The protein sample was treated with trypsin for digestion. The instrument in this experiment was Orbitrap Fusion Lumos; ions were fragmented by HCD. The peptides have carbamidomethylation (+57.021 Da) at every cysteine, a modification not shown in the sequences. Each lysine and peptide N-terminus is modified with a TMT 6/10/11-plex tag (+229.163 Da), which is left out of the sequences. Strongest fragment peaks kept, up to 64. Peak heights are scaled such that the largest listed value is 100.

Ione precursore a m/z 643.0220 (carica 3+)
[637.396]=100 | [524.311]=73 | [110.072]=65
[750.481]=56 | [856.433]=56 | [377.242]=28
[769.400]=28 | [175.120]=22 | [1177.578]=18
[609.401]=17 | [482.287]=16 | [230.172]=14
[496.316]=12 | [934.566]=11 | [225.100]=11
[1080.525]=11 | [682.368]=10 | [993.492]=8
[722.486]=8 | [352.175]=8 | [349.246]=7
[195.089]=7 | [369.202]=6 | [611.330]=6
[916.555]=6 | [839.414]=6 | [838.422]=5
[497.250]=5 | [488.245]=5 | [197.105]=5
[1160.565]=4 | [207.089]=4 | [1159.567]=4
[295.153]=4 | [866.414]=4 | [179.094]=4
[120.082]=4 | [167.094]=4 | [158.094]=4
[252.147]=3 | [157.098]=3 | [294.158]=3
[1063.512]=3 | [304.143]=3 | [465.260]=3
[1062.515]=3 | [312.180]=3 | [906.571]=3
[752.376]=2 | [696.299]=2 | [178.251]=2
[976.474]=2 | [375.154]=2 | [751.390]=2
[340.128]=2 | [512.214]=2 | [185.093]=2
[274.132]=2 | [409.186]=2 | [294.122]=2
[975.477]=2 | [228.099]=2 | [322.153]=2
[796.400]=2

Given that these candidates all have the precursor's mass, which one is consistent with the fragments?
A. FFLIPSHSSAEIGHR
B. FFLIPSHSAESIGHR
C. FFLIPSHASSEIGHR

FFLIPSHSSAEIGHR, candidate A.

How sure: almost certain
Interpreted peaks: 175.120 is y1, 312.180 is y2, 369.202 is y3, 482.287 is y4, 611.330 is y5, 682.368 is y6, 769.400 is y7, 856.433 is y8, 993.492 is y9, 497.250 is y9(2+), 1080.525 is y10, 1177.578 is y11, 377.242 is b1, 524.311 is b2, 637.396 is b3, 750.481 is b4, 934.566 is b6, 158.094 is y1-NH3, 295.153 is y2-NH3, 352.175 is y3-NH3, 465.260 is y4-NH3, 751.390 is y7-H2O, 752.376 is y7-NH3, 838.422 is y8-H2O, 839.414 is y8-NH3, 975.477 is y9-H2O, 976.474 is y9-NH3, 488.245 is y9-H2O(2+), 1062.515 is y10-H2O, 1159.567 is y11-H2O, 916.555 is b6-H2O, 349.246 is a1, 496.316 is a2, 609.401 is a3, 722.486 is a4, 906.571 is a6, 157.098 is int(PS-CO), 167.094 is int(GH-CO), 185.093 is int(PS), 195.089 is int(GH), 197.105 is int(SH-CO), 207.089 is int(SH-H2O), 225.100 is int(SH), 304.143 is int(PSH-H2O), 322.153 is int(PSH), 375.154 is int(SSAE), 409.186 is int(PSHS), 110.072 is immonium H, 120.082 is immonium F, 230.172 is cleaved tag, 1063.512 is y10-H2O+i, 1160.565 is y11-H2O+i